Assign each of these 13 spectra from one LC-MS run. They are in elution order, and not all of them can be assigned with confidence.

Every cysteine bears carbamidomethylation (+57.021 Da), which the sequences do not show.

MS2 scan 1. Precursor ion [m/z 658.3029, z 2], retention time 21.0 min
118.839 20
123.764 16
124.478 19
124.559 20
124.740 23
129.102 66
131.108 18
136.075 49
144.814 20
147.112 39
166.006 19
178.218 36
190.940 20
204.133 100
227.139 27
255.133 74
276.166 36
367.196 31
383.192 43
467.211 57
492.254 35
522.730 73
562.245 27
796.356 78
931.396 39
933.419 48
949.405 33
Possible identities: {"(+26)-LDQHGNGNSYGK": "fairly confident"}
Fragment annotation:
  147.112 y1 +K
  204.133 y2 +G
  367.196 y3 +Y
  796.356 y8
  933.419 y9 +H
  467.211 y9^2+
  255.133 b2 +(+26)-LD
  383.192 b3 +Q
  949.405 b9
  129.102 y1-H2O
  522.730 y10-NH3^2+
  931.396 b9-H2O
  227.139 a2
  136.075 imm. Y

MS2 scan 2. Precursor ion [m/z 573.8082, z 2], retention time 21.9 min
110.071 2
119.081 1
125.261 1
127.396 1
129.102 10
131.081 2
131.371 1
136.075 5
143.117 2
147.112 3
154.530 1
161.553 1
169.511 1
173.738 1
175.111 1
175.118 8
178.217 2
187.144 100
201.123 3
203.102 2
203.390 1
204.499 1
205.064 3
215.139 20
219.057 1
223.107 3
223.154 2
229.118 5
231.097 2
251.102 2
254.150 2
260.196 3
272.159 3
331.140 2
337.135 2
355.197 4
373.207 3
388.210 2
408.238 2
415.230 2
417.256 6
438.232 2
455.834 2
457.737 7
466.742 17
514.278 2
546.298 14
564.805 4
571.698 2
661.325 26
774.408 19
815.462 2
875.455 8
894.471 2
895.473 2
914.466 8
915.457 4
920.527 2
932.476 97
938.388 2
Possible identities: {"TIGTIDEGGKR": "confident"}
Fragment annotation:
  175.118 y1 +R
  417.256 y4 +GGK
  546.298 y5 +E
  661.325 y6 +D
  774.408 y7 +I
  875.455 y8 +T
  438.232 y8^2+
  932.476 y9 +G
  466.742 y9^2+
  215.139 b2 +TI
  272.159 b3 +G
  373.207 b4 +T
  914.466 y9-H2O
  915.457 y9-NH3
  457.737 y9-H2O^2+
  514.278 y10-H2O^2+
  254.150 b3-H2O
  355.197 b4-H2O
  187.144 a2
  564.805 precursor-H2O^2+
  201.123 ID-CO internal
  229.118 ID internal

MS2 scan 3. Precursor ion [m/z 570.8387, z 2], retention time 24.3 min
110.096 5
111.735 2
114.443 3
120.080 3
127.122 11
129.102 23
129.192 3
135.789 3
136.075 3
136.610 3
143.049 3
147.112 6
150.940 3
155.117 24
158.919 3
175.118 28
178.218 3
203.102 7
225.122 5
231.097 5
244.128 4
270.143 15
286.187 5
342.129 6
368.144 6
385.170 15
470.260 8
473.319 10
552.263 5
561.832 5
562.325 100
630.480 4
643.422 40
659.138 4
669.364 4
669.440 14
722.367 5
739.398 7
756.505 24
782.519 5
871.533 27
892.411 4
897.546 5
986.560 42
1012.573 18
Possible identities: {"(+26)-KDDIAVAVKR": "fairly confident"}
Fragment annotation:
  175.118 y1 +R
  473.319 y4 +AVK
  643.422 y6 +AV
  756.505 y7 +I
  871.533 y8 +D
  986.560 y9 +D
  155.117 b1 +(+26)-K
  270.143 b2 +D
  385.170 b3 +D
  739.398 b7
  286.187 y2-NH3
  368.144 b3-NH3
  552.263 b5-NH3
  722.367 b7-NH3
  127.122 a1
  561.832 precursor-H2O^2+
  562.325 precursor-NH3^2+

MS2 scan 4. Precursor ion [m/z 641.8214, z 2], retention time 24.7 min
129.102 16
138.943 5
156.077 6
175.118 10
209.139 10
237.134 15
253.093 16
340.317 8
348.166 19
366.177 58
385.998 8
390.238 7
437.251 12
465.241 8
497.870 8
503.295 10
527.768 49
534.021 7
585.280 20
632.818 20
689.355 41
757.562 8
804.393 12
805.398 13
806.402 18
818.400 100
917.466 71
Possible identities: {"IDHVEGELTNR": "confident"}
Fragment annotation:
  175.118 y1 +R
  503.295 y4 +LTN
  689.355 y6 +GE
  818.400 y7 +E
  917.466 y8 +V
  527.768 y9^2+ +H
  585.280 y10^2+ +D
  366.177 b3 +IDH
  465.241 b4 +V
  348.166 b3-H2O
  437.251 a4
  632.818 precursor-H2O^2+
  209.139 HV-CO internal
  237.134 HV internal
  253.093 DH internal

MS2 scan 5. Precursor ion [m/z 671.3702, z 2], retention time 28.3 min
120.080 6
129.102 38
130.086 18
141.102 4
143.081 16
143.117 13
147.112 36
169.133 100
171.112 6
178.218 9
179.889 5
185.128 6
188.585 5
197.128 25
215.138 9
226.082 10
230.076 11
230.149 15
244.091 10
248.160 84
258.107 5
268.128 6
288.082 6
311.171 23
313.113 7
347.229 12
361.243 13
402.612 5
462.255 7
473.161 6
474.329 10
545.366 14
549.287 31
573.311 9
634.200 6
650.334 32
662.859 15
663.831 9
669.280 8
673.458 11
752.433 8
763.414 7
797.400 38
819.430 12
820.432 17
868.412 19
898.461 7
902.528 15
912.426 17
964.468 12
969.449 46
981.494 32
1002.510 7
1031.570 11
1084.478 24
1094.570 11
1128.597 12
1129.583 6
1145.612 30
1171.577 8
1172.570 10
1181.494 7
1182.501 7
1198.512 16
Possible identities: {"(+26)-GLNENDKALITK": "fairly confident"}
Fragment annotation:
  147.112 y1 +K
  248.160 y2 +T
  361.243 y3 +I
  474.329 y4 +L
  545.366 y5 +A
  673.458 y6 +K
  902.528 y8 +ND
  1031.570 y9 +E
  1145.612 y10 +N
  573.311 y10^2+
  197.128 b2 +(+26)-GL
  311.171 b3 +N
  669.280 b6 +END
  868.412 b8 +KA
  981.494 b9 +L
  1094.570 b10 +I
  129.102 y1-H2O
  130.086 y1-NH3
  230.149 y2-H2O
  964.468 b9-NH3
  169.133 a2
  662.859 precursor-NH3^2+
  185.128 AL internal
  215.138 IT internal
  226.082 NE-H2O internal
  230.076 ND internal
  244.091 NE internal
  473.161 NEND internal

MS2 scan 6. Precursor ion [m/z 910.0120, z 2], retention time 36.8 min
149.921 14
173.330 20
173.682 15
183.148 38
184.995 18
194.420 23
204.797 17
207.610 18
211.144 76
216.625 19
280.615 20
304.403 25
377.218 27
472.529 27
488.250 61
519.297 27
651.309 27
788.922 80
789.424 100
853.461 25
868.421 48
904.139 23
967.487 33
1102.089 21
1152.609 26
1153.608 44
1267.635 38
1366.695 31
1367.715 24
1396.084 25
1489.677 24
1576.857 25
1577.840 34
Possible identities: {"IKPLVDGKVFSDMQLK with an M+1 precursor": "fairly confident"}
Fragment annotation:
  519.297 y4
  868.421 y7 +FSD
  967.487 y8 +V
  1152.609 y10 +GK
  1267.635 y11 +D
  1366.695 y12 +V
  1576.857 y14 +PL
  788.922 y14^2+
  789.424 y14^2+ isotope
  1153.608 y10 isotope

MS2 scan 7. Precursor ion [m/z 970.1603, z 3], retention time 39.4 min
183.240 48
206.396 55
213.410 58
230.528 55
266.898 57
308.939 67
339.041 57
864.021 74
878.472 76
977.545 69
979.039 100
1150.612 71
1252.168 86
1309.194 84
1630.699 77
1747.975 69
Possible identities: {"QYN(deam)TTVEDLEKRNPEIVSSLPVGYR": "tentative", "QYNTTVEDLEKRNPEIVSSLPVGYR with an M+1 precursor": "doubtful"}
Fragment annotation, assuming the first:
  878.472 y8
  977.545 y9 +V
  979.039 y17^2+
  1150.612 y20^2+ +VED
  1309.194 y23^2+ +N(deam)TT

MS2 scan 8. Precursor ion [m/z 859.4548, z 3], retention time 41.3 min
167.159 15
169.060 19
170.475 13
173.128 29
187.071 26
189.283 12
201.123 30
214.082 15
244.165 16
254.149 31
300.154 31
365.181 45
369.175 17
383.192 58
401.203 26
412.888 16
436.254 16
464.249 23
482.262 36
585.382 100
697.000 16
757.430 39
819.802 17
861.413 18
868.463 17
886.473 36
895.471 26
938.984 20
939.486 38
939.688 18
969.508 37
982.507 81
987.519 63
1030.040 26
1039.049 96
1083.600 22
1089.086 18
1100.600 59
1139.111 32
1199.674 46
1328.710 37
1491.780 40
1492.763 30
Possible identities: {"EGITVLSSGLQYEVLTEGN(deam)GRKPK": "confident"}
Fragment annotation:
  244.165 y2 +PK
  585.382 y5 +GRK
  757.430 y7 +GN(deam)
  886.473 y8 +E
  987.519 y9 +T
  1100.600 y10 +L
  1199.674 y11 +V
  1328.710 y12 +E
  1491.780 y13 +Y
  895.471 y16^2+ +GLQ
  938.984 y17^2+ +S
  982.507 y18^2+ +S
  1039.049 y19^2+ +L
  1139.111 y21^2+ +TV
  187.071 b2 +EG
  300.154 b3 +I
  401.203 b4 +T
  868.463 y8-H2O
  969.508 y9-H2O
  1030.040 y19-H2O^2+
  169.060 b2-H2O
  383.192 b4-H2O
  482.262 b5-H2O
  173.128 TV-CO internal
  201.123 TV internal
  939.486 y17^2+ isotope

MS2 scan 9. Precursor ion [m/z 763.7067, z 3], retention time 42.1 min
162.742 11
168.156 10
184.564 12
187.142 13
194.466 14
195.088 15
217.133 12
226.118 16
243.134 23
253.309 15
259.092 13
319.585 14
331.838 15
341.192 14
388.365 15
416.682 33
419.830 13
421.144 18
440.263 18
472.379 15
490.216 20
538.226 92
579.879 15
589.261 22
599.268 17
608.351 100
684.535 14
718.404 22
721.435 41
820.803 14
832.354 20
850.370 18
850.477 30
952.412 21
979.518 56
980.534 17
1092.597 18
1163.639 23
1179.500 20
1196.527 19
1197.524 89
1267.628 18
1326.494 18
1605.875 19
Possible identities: {"HN(deam)GEVPQSFEALEELPAVGHK": "fairly confident"}
Fragment annotation:
  341.192 y3 +GHK
  440.263 y4 +V
  608.351 y6 +PA
  721.435 y7 +L
  850.477 y8 +E
  979.518 y9 +E
  1092.597 y10 +L
  1163.639 y11 +A
  538.226 b5
  850.370 b8 +PQS
  1197.524 b11 +FEA
  599.268 b11^2+
  421.144 b4-H2O
  832.354 b8-H2O
  416.682 b8-H2O^2+
  490.216 b9-H2O^2+
  1179.500 b11-H2O
  195.088 GH internal
  226.118 PQ internal
  243.134 LE internal
  259.092 EE internal
  589.261 PQSFE internal

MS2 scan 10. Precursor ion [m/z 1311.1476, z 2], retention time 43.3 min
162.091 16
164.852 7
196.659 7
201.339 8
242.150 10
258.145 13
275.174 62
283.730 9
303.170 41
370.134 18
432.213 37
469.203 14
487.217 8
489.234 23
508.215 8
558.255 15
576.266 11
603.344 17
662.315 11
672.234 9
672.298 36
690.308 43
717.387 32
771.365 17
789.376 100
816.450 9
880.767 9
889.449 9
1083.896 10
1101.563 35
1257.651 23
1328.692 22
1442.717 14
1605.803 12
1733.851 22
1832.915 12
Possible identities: {"(+26)-IYEGSNVVGAYNAGVGNNVNSQIQK": "fairly confident"}
Fragment annotation:
  275.174 y2 +QK
  603.344 y5 +SQI
  717.387 y6 +N
  816.450 y7 +V
  1101.563 y10 +GNN
  1257.651 y12 +GV
  1328.692 y13 +A
  1442.717 y14 +N
  1605.803 y15 +Y
  1733.851 y17 +GA
  1832.915 y18 +V
  303.170 b2 +(+26)-IY
  432.213 b3 +E
  489.234 b4 +G
  576.266 b5 +S
  690.308 b6 +N
  789.376 b7 +V
  258.145 y2-NH3
  558.255 b5-H2O
  672.298 b6-H2O
  771.365 b7-H2O
  662.315 a6
  242.150 QI internal

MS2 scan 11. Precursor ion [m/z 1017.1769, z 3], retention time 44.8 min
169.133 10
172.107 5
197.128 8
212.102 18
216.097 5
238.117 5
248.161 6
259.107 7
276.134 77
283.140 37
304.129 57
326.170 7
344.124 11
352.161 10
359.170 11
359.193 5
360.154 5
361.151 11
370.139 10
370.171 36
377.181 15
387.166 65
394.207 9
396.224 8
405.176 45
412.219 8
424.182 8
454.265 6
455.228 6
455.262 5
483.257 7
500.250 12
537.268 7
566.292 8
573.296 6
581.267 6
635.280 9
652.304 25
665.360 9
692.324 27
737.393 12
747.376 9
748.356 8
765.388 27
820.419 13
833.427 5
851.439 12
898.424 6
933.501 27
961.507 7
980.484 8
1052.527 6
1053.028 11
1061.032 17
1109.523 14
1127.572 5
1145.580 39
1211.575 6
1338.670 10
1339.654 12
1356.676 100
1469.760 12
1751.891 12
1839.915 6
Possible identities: {"(+26)-NYTIGGTPVPGQSPNAIPNPDLKWEETK": "tentative"}
Fragment annotation:
  248.161 y2 +TK
  692.324 y5 +WEE
  820.419 y6 +K
  933.501 y7 +L
  1145.580 y9 +PD
  573.296 y9^2+
  1356.676 y11 +PN
  1469.760 y12 +I
  1751.891 y15 +PNA
  1061.032 y19^2+
  304.129 b2 +(+26)-NY
  405.176 b3 +T
  359.193 y3-H2O
  1127.572 y9-H2O
  1338.670 y11-H2O
  1339.654 y11-NH3
  1052.527 y19-NH3^2+
  387.166 b3-H2O
  500.250 b4-H2O
  276.134 a2
  377.181 a3
  169.133 PV-CO internal
  197.128 PV internal
  212.102 PN internal
  216.097 QS internal
  283.140 PGQ internal
  326.170 PDL internal
  370.171 PGQS internal
  396.224 PNAI internal
  424.182 PNPD internal
  454.265 PDLK internal
  537.268 PNPDL internal
  566.292 PVPGQS internal
  581.267 PGQSPN internal
  665.360 PNPDLK internal
  1053.028 y19-NH3^2+ isotope

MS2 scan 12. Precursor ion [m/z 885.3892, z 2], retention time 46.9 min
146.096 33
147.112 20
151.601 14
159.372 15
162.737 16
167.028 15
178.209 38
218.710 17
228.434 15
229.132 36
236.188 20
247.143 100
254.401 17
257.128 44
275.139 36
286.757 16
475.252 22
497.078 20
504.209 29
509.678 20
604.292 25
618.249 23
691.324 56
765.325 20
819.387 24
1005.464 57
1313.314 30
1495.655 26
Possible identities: {"(+26)-FTNDNFWQSEDNVK": "fairly confident"}
Fragment annotation:
  147.112 y1 +K
  475.252 y4 +DNV
  604.292 y5 +E
  691.324 y6 +S
  819.387 y7 +Q
  1005.464 y8 +W
  1495.655 y12
  275.139 b2 +(+26)-FT
  504.209 b4 +ND
  618.249 b5 +N
  765.325 b6 +F
  257.128 b2-H2O
  146.096 a1
  247.143 a2

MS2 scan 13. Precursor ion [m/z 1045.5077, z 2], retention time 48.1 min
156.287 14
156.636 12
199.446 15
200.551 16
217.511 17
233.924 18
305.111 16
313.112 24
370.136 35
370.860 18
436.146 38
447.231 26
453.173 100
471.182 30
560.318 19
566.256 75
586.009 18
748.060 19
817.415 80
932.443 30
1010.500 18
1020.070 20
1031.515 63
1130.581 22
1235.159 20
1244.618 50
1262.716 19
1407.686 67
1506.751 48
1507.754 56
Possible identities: {"(+26)-DGNGTIVYNVVDAGEIASNR": "fairly confident"}
Fragment annotation:
  447.231 y4
  560.318 y5 +I
  817.415 y8 +AGE
  932.443 y9 +D
  1031.515 y10 +V
  1130.581 y11 +V
  1244.618 y12 +N
  1407.686 y13 +Y
  1506.751 y14 +V
  313.112 b3 +(+26)-DGN
  370.136 b4 +G
  471.182 b5 +T
  453.173 b5-H2O
  566.256 b6-H2O
  1507.754 y14 isotope

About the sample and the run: organism=Flavobacterium johnsoniae UW101. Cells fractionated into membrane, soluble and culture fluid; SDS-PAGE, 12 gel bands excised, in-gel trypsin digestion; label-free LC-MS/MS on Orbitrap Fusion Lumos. Conditions of this sample: strain: UW101; extract: SDS-PAGE gel bands, trypsin digest. Digestion enzyme: trypsin. Tandem mass spectra were obtained on Orbitrap Fusion Lumos.